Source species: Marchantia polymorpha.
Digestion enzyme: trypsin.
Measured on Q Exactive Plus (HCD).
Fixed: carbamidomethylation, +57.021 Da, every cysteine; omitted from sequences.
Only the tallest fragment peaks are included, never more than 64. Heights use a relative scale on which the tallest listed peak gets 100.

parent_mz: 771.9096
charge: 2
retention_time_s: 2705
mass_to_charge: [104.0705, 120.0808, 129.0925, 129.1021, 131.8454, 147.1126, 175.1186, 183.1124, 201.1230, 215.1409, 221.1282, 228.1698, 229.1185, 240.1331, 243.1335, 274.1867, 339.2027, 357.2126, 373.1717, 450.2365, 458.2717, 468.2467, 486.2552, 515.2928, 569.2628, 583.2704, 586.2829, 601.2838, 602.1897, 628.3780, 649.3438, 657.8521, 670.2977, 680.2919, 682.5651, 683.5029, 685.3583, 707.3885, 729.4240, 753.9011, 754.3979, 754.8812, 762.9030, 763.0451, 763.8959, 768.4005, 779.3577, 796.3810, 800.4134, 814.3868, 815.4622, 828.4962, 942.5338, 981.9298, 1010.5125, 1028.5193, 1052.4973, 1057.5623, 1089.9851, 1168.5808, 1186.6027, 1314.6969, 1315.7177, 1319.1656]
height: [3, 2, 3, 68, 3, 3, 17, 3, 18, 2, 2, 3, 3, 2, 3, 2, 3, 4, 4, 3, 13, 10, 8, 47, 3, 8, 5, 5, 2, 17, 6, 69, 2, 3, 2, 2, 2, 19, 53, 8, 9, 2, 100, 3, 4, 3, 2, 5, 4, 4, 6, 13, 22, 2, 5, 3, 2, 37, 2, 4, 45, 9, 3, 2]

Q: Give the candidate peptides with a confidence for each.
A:
* EVKEDNVTLGPSVR (prob. 99%)

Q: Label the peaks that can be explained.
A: [(175.1186, "y1"), (201.1230, "a2"), (228.1698, "internal-VK"), (229.1185, "b2"), (274.1867, "y2"), (339.2027, "b3-18"), (357.2126, "b3"), (373.1717, "internal-KED"), (458.2717, "y4"), (468.2467, "b4-18"), (486.2552, "b4"), (515.2928, "y5"), (583.2704, "b5-18"), (601.2838, "b5"), (628.3780, "y6"), (649.3438, "y12-17^2"), (657.8521, "y12^2"), (707.3885, "y13^2"), (729.4240, "y7"), (762.9030, "precursor-18^2"), (796.3810, "b7-18"), (814.3868, "b7"), (828.4962, "y8"), (942.5338, "y9"), (1010.5125, "b9-18"), (1028.5193, "b9"), (1057.5623, "y10"), (1186.6027, "y11"), (1314.6969, "y12")]

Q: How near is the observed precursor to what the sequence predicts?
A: The mass error is -0.2 ppm, as the calculated m/z is 771.9097.

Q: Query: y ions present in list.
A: y1, y2, y4, y5, y6, y7, y8, y9, y10, y11, y12 and y13.

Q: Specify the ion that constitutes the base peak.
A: What appears at m/z 762.9030 is precursor-18^2, namely the whole peptide after loss of water.